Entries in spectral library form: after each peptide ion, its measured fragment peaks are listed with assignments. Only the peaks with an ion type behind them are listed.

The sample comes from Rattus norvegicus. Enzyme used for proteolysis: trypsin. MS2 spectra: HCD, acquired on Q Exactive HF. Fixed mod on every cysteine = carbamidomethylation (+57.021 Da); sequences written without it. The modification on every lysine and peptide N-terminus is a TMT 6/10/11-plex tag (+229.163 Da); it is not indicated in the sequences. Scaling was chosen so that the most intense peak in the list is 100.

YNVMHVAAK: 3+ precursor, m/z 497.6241
104.053 16 imm M
110.072 100 imm H
136.076 24 imm Y
230.171 34 whole tag
376.276 32 y1
437.726 15 b5^2
447.314 21 y2
507.276 15 b2
518.351 66 y3
578.352 9 a3
606.346 44 b3
617.419 28 y4
737.387 58 b4
874.449 5 b5
Probability correct: 0.99

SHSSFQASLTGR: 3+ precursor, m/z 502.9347
101.072 28 imm Q
110.072 85 imm H
120.081 40 imm F
158.093 24 y1-NH3
175.119 100 y1
230.171 78 whole tag
305.661 28 b4-H2O^2
314.668 21 b4^2
446.273 25 y4
454.264 25 b2
533.305 42 y5
604.342 55 y6
628.330 24 b4
732.400 24 y7
Probability correct: 0.99

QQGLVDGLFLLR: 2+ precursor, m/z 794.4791
120.081 53 imm F
175.119 59 y1
230.170 98 whole tag
330.235 19 a1
358.229 48 b1
486.289 23 b2
656.392 16 b4
718.461 100 y6
870.489 65 b6
927.504 19 b7
1040.602 21 b8
1102.675 17 y10
1187.667 15 b9
1230.725 22 y11
Probability correct: 0.99

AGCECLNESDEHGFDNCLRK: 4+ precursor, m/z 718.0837
102.056 21 imm E
110.072 39 imm H
133.043 44 imm C(cam)
230.170 37 whole tag
376.277 20 y1
459.243 17 y9^3
459.577 18 y9^3 iso1
460.271 52 y5^2
518.260 34 b3
619.830 100 y8^2
647.302 73 b4
688.358 70 y9^2
713.828 30 parent-NH3^4
714.079 25 parent-NH3^4 iso1
752.878 50 y10^2
807.331 83 b5
810.388 33 y11^2
853.908 77 y12^2
909.928 23 y13-NH3^2
918.431 34 y13^2
920.411 47 b6
975.452 42 y14^2
1034.463 27 b7
Probability correct: 0.99

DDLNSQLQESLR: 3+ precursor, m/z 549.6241
101.072 38 imm Q
102.056 100 imm E
175.119 32 y1
230.171 84 whole tag
317.202 52 a1
345.199 25 b1
375.236 21 y3
460.226 67 b2
573.308 61 b3
615.311 20 y5-NH3
632.338 74 y5
643.321 25 y11-NH3^2
687.352 34 b4
745.421 59 y6
Probability correct: 0.99